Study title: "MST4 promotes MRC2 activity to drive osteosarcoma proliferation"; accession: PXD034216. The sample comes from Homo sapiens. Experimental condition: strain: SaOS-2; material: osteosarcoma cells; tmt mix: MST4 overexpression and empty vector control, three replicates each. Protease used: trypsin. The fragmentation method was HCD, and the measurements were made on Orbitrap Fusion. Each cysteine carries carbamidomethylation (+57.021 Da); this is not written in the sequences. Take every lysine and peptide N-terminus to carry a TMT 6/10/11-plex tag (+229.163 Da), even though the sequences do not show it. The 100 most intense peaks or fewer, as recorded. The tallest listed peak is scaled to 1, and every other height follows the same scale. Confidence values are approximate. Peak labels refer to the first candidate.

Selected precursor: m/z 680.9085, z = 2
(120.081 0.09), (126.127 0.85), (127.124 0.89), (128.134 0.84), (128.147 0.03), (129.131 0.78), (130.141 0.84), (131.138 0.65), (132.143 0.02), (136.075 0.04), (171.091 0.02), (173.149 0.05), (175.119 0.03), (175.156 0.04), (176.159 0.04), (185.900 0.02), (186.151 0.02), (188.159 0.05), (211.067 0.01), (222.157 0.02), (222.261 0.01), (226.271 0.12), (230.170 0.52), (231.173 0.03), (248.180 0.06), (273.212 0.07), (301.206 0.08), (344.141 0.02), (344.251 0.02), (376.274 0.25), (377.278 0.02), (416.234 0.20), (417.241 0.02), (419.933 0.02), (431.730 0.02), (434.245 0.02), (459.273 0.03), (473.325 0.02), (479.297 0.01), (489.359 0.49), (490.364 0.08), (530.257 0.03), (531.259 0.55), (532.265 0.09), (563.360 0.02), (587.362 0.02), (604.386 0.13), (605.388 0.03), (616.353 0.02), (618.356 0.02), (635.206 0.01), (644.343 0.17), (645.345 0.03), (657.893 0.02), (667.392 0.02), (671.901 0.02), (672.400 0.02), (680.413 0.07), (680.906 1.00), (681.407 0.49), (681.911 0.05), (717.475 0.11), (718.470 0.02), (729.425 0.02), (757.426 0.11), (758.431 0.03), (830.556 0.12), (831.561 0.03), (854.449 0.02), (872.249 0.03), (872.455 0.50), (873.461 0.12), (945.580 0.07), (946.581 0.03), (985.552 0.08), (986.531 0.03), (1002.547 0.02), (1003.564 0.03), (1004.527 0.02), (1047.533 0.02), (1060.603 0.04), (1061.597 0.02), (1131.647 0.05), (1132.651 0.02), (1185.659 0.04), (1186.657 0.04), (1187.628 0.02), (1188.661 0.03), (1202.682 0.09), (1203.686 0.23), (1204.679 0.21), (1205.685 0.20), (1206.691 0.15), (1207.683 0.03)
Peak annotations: 376.274 y1+, 489.359 y2+, 604.386 y3+, 717.475 y4+, 830.556 y5+, 945.580 y6+, 1060.603 y7+, 301.206 b1+, 416.234 b2+, 531.259 b3+, 644.343 b4+, 757.426 b5+, 872.455 b6+, 587.362 y3-NH3+, 854.449 b6-H2O+, 273.212 a1+, 616.353 a4+, 671.901 prec-H2O++, 680.906 prec++, 230.170 intact tag, 126.127 tag reporter, 127.124 tag reporter, 128.134 tag reporter, 129.131 tag reporter, 130.141 tag reporter, 131.138 tag reporter, 132.143 tag reporter isotope, 231.173 intact tag isotope, 377.278 y1+ isotope, 417.241 b2+ isotope, 490.364 y2+ isotope, 532.265 b3+ isotope, 605.388 y3+ isotope, 645.345 b4+ isotope, 672.400 prec-H2O++ isotope, 681.407 prec++ isotope, 681.911 prec++ 2nd isotope, 758.431 b5+ isotope, 831.561 y5+ isotope, 873.461 b6+ isotope, 946.581 y6+ isotope, 1061.597 y7+ isotope
Ranked matches:
* ADDILDLK (firm)
Elemental formula: C55[13C]8H107N11[15N]2O19 | Error: +0.7 ppm | Explained intensity: 82% | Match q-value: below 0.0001 | Precursor neutral mass: 1359.802 Da